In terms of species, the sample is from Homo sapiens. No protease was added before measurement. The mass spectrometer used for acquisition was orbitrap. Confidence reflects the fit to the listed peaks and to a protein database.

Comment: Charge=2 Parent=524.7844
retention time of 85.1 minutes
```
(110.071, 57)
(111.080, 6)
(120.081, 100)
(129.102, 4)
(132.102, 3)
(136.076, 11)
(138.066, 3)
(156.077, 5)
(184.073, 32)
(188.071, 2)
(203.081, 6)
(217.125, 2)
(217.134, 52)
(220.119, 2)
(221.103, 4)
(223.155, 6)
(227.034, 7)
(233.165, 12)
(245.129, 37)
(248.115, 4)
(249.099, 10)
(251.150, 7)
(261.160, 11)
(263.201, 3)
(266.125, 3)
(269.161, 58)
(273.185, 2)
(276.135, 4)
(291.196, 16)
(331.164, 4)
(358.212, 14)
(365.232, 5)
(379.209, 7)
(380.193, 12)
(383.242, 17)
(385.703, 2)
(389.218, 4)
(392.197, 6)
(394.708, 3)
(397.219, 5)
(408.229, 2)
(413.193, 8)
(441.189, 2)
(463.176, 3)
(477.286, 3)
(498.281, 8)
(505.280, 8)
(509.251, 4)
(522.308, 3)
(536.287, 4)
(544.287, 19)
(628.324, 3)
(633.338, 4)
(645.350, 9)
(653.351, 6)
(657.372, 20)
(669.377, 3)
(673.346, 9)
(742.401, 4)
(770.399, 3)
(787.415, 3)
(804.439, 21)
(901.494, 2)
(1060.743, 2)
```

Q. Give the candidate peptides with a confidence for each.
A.
1) FPFLFQHI 99%

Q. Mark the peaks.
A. 132.102 [y1]; 269.161 [y2]; 397.219 [y3]; 544.287 [y4]; 657.372 [y5]; 804.439 [y6]; 901.494 [y7]; 245.129 [b2]; 392.197 [b3]; 505.280 [b4]; 251.150 [y2-H2O]; 379.209 [y3-H2O]; 380.193 [y3-NH3]; 787.415 [y6-NH3]; 217.134 [a2]; 477.286 [a4]; 233.165 [int. FL-CO]; 261.160 [int. FL]; 266.125 [int. QH]; 276.135 [int. FQ]; 358.212 [int. PFL]; 389.218 [int. LFQ]; 408.229 [int. FLF]; 413.193 [int. FQH]; 536.287 [int. FLFQ]; 633.338 [int. PFLFQ]; 770.399 [int. PFLFQH]; 110.071 [imm(H)]; 120.081 [imm(F)]

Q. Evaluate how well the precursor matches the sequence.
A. Using the theoretical m/z of 524.7844, one obtains an error of +0.1 ppm.

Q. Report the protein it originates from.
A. Ubiquitin carboxyl-terminal hydrolase 34 (USP34, Q70CQ2), residues 2550 to 2557.